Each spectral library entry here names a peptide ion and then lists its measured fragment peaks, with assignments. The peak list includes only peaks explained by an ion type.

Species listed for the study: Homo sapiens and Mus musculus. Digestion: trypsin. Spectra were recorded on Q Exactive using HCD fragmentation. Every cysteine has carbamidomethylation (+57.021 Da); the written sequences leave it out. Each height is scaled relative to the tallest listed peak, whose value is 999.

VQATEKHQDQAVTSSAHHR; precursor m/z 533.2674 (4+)
175.119 252 y1
211.108 234 b2-NH3
228.135 417 b2
312.178 241 y2
398.197 257 y7^2+
449.237 216 y3
520.273 121 y4
607.305 252 y5
634.976 75 y17^3+
694.339 524 y6
737.350 249 y13^2+
795.382 999 y7
894.448 109 y8
965.496 80 y9
ID confidence: very high, 99%

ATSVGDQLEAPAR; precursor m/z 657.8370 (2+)
101.071 89 imm. Q
102.055 173 imm. E
145.096 132 a2
155.081 152 b2-H2O
159.113 296 int. SV-CO
173.092 174 b2
175.119 305 y1
187.108 135 int. SV
240.134 96 int. APA
242.113 430 b3-H2O
341.185 143 b4-H2O
343.208 330 y3
414.246 392 y4
543.290 378 y5
784.432 247 y7
899.457 223 y8
956.479 999 y9
1142.578 233 y11
ID confidence: very high, 99%